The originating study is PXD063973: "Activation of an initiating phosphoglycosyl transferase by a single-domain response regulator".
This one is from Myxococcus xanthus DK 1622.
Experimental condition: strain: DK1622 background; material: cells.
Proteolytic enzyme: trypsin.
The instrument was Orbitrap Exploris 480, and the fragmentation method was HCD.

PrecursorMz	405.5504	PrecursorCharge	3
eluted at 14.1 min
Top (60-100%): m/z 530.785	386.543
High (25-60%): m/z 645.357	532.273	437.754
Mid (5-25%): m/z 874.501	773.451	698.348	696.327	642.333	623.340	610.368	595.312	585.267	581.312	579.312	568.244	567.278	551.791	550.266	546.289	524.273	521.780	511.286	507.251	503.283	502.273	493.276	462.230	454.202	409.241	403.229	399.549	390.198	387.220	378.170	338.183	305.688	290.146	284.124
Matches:
1. GPGETKLEIDR, probability 0.99
Calculated monoisotopic mass: 1213.6303 Da
Precursor error: -0.7 ppm
Explained intensity: 60%
Bond coverage: 9 of 10
Measured neutral mass: 1213.629 Da
Residues the ladder does not order: D10-R11
Peak labels:
mz,ion
284.12,internal-PGE
290.15,y2
386.54,y10 3+
399.55,precursor-H2O 3+
403.23,y3
437.75,y7 2+
502.27,y8 2+
521.78,y9-H2O 2+
530.79,y9 2+
532.27,y4
579.31,y10 2+
645.36,y5
773.45,y6
874.50,y7